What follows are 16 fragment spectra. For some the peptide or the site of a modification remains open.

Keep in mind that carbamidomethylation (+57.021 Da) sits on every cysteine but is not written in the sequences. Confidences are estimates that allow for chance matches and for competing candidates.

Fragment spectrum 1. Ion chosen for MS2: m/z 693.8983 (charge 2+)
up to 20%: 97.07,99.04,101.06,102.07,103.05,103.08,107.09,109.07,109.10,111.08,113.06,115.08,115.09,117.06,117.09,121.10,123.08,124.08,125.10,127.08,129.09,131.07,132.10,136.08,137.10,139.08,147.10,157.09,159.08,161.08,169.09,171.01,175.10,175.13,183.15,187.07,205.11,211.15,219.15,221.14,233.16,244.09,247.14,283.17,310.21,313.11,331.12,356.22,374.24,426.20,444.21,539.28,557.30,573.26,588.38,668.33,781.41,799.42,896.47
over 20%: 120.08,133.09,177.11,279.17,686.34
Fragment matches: none made
Ranking: none found

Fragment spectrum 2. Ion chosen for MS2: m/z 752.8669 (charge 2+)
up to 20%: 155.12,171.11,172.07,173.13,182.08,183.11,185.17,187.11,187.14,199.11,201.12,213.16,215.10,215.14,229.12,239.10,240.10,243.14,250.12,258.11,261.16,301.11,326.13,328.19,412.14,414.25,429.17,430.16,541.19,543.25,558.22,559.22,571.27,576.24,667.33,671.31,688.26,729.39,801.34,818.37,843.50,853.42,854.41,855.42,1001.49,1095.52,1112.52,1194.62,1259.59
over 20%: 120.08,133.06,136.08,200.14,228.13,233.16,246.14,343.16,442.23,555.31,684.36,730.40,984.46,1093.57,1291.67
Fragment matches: none made
Ranking: no peptide assigned

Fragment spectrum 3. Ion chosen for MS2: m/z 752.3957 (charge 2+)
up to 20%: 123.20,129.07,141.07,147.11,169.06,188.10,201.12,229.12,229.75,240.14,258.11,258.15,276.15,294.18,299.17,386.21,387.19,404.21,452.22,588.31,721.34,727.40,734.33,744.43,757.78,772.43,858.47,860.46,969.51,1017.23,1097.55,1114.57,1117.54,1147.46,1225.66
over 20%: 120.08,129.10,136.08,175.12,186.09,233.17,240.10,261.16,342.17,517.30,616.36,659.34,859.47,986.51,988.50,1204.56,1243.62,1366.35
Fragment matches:
147.11	y1
261.16	y2
772.43	y8
387.19	b4
860.46	b8
988.50	b10
1243.62	b13
129.10	y1-H2O
169.06	b2-H2O
Ranking:
1. DALSMITKAGAPSNK - 30%
2. ASVQEAMKERGLGK - 5%
3. something unlisted - 65%

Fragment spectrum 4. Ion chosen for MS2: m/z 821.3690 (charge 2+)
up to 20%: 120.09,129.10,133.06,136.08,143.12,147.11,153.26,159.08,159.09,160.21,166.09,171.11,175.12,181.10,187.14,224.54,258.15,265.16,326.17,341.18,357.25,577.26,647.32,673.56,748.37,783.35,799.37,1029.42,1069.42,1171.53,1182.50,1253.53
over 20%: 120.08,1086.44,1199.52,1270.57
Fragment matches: none made
Ranking: unknown

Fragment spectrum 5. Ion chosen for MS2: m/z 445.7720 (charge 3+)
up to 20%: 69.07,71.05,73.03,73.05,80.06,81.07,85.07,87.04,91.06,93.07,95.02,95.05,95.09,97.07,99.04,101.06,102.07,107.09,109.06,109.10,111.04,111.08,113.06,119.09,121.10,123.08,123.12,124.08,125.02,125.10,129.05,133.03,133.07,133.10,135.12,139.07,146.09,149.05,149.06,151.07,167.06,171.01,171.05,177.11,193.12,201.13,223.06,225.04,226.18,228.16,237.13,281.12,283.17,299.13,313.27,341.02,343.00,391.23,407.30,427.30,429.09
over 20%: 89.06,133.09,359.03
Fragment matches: none made
Ranking: no reliable match

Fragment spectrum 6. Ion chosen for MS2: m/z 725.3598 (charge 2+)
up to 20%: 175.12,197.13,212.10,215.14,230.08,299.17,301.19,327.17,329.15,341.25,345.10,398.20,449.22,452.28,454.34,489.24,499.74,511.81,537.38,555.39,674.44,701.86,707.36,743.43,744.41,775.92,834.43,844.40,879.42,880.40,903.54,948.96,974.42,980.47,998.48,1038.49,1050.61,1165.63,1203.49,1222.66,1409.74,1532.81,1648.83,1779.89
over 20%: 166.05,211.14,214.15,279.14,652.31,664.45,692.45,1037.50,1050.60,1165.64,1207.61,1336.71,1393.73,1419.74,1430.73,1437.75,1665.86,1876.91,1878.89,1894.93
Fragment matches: none made
Ranking: not identified

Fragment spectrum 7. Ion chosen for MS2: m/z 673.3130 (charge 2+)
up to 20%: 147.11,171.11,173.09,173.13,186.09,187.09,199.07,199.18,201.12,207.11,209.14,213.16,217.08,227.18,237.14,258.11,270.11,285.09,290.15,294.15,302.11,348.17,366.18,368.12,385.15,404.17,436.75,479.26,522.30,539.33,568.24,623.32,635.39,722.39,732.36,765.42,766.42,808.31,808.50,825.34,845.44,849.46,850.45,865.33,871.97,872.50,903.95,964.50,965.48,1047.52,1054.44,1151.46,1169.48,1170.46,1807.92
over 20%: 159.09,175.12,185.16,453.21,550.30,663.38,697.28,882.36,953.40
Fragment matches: none made
Ranking: no confident match

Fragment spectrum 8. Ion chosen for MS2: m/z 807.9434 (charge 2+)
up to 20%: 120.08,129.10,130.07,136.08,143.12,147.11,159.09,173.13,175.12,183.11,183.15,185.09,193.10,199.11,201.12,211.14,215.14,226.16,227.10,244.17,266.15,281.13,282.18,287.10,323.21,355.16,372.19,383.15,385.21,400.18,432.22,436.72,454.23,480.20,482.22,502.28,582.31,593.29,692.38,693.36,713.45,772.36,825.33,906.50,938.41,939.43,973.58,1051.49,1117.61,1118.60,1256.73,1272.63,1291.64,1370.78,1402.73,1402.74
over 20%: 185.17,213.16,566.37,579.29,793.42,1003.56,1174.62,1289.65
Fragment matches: none made
Ranking: unknown

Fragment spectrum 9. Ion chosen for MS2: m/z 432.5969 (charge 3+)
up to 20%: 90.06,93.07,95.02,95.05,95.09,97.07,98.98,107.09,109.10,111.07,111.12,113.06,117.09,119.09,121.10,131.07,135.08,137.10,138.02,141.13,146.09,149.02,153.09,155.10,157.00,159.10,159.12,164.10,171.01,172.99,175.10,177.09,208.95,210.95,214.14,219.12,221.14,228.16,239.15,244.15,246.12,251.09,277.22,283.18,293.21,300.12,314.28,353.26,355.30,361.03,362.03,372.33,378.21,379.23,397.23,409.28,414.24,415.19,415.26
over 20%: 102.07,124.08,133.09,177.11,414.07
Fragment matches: none made
Ranking: no reliable match

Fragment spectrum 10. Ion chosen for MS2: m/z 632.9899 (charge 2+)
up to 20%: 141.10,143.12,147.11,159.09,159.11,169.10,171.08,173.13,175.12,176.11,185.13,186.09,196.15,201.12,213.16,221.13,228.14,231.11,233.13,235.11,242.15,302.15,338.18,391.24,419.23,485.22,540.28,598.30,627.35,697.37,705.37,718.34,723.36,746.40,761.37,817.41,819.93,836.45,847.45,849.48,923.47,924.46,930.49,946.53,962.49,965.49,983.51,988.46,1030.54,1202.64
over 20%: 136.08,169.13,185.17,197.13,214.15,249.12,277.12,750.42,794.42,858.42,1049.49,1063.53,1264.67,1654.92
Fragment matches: none made
Ranking: no peptide assigned

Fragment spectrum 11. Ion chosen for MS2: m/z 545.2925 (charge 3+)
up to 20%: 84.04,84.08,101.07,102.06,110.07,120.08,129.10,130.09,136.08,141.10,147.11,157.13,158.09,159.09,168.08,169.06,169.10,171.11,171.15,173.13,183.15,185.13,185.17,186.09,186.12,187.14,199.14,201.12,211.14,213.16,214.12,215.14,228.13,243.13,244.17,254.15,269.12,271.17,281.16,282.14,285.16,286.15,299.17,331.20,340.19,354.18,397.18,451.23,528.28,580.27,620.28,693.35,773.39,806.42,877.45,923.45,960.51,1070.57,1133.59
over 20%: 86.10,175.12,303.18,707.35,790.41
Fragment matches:
147.11	y1
244.17	y2
331.20	y3
620.28	y6
213.16	b2
129.10	y1-H2O
130.09	y1-NH3
185.17	a2
84.04	Q-NH3 immonium
84.08	K-NH3 immonium
86.10	L/I immonium
101.07	Q immonium
Ranking:
1. LVQSLVNLM(ox)DSSSPK - 90%

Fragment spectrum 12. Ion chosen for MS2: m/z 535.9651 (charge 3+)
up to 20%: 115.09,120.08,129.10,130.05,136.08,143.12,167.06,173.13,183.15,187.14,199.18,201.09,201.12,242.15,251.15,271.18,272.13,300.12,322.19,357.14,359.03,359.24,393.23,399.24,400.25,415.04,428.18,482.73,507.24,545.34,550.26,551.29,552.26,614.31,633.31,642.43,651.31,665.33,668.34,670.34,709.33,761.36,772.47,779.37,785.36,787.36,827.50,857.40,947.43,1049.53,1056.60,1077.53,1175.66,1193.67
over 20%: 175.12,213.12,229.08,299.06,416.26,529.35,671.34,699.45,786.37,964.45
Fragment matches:
175.12	y1
416.26	y4
529.35	y5
550.26	b5
779.37	b7
399.24	y4-NH3
761.36	b7-H2O
242.15	int. AVA
136.08	Y immonium
Ranking:
1. SYNKGQTAARLAVAR - 85%
2. something unlisted - 15%

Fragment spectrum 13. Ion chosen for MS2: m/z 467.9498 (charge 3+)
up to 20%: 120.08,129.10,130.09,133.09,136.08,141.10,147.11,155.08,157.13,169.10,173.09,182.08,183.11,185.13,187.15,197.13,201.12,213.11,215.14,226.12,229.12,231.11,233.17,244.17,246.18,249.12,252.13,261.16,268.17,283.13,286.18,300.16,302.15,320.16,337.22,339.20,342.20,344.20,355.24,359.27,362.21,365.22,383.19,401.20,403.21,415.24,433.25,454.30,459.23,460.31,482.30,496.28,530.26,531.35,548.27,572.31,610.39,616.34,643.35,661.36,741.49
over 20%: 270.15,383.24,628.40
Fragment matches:
147.11	y1
246.18	y2
359.27	y3
460.31	y4
531.35	y5
628.40	y6
741.49	y7
229.12	b2
342.20	b3
661.36	b6
129.10	y1-H2O
130.09	y1-NH3
610.39	y6-H2O
572.31	b5-H2O
643.35	b6-H2O
201.12	a2
141.10	int. PA-CO
155.08	int. TA-H2O
157.13	int. AL-CO
169.10	int. PA
173.09	int. TA
185.13	int. AL
187.15	int. TL-CO
197.13	int. TL-H2O
215.14	int. TL
231.11	int. FT-H2O
233.17	int. LF-CO
249.12	int. FT
252.13	int. PAT-H2O
261.16	int. LF
268.17	int. TAL-H2O
270.15	int. PAT
286.18	int. TAL
302.15	int. FTA-H2O
320.16	int. FTA
344.20	int. LFT-H2O
362.21	int. LFT
433.25	int. LFTA
482.30	int. PATLV
120.08	F immonium
Ranking:
1. LDLFTALPATLVK - 99%

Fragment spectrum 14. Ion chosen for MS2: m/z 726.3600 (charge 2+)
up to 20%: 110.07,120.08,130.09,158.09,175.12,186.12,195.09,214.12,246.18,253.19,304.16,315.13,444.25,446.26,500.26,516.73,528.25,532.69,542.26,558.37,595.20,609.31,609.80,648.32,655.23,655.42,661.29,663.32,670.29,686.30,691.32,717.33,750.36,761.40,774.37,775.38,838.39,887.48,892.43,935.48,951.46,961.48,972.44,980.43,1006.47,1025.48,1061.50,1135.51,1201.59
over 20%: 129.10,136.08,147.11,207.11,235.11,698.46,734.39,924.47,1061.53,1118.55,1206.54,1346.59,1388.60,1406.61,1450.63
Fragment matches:
147.11	y1
246.18	y2
446.26	y4
648.32	y6
761.40	y7
924.47	y8
1061.53	y9
1118.55	y10
609.31	y11++
235.11	b2
528.25	b5
691.32	b6
1006.47	b9
1135.51	b10
1206.54	b11
129.10	y1-H2O
130.09	y1-NH3
207.11	a2
500.26	a5
110.07	H immonium
120.08	F immonium
136.08	Y immonium
Ranking:
1. SFVGHYISDEAVK - 99%

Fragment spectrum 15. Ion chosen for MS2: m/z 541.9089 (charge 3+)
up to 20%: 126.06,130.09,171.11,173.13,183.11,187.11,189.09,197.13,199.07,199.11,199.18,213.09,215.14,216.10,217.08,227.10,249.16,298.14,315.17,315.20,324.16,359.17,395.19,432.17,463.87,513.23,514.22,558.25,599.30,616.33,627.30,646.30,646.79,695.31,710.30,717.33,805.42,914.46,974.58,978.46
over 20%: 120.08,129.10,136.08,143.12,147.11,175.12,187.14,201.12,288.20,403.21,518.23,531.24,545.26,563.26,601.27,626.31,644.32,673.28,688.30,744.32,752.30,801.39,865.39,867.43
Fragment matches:
175.12	y1
288.20	y2
563.26	y4
710.30	y5
518.23	y13+++
171.11	b2
545.26	y4-H2O
646.30	y5-CH4SO
717.33	y6-CH4SO
143.12	a2
298.14	int. PEA
324.16	int. PPE
395.19	int. PPEA
558.25	int. PPEAY
673.28	int. PPEAYD
136.08	Y immonium
Ranking:
1. AVPPEAYDAM(ox)CDLR - 90%

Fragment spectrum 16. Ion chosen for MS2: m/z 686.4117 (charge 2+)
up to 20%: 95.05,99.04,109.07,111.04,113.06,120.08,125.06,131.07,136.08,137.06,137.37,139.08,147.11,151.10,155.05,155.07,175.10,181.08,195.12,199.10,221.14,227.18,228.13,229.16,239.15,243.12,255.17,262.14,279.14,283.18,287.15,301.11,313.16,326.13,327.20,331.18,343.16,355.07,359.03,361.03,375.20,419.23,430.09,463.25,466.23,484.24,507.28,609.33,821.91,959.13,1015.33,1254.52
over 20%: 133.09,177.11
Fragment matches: none made
Ranking: unknown

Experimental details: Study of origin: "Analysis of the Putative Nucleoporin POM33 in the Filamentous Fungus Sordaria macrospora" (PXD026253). The sample derives from Sordaria macrospora. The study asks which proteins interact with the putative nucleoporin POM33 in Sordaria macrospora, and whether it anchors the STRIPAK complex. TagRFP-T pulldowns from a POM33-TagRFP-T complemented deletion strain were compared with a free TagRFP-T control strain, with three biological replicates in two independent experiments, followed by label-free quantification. Digestion enzyme: trypsin. The instrument was Q Exactive HF. These are deconvoluted peaks, so an ion of higher charge, the precursor included, can appear at its 1+ m/z.